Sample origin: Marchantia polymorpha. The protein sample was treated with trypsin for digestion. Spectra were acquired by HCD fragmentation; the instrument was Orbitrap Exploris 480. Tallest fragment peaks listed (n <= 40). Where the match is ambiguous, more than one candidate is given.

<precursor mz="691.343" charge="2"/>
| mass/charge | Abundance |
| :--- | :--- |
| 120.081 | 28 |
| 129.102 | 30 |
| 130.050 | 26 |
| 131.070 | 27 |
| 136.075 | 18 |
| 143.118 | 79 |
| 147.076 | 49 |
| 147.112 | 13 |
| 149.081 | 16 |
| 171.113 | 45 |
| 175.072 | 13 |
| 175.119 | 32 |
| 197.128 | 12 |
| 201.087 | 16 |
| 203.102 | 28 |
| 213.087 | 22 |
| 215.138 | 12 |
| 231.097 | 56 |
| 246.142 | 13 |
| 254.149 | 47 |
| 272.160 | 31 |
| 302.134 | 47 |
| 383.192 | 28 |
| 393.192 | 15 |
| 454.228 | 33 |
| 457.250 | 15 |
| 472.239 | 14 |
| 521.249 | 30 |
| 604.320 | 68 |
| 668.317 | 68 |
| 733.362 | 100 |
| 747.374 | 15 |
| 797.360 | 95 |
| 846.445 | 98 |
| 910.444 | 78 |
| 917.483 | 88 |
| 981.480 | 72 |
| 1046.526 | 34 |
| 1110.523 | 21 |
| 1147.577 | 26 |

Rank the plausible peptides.
GLTEALEFQM[+15.9949]AR, probability 99%

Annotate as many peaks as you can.
y1 175.119
y3 393.192
y4 521.249
y5 668.317
y6 797.360
y7 910.444
y8 981.480
y9 1110.523
b2 171.113
b3 272.160
b5 472.239
y4-CH4SO 457.250
y5-CH4SO 604.320
y6-CH4SO 733.362
y7-CH4SO 846.445
y8-CH4SO 917.483
y9-CH4SO 1046.526
y10-CH4SO 1147.577
b3-H2O 254.149
b4-H2O 383.192
b5-H2O 454.228
a2 143.118
internal LT-H2O 197.128
internal EA 201.087
internal TE-CO 203.102
internal TE-H2O 213.087
internal LT 215.138
internal TE 231.097
internal TEA 302.134
F immonium 120.081

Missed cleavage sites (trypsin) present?
No site was missed.

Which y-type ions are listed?
y1, y3, y4, y5, y6, y7, y8 and y9.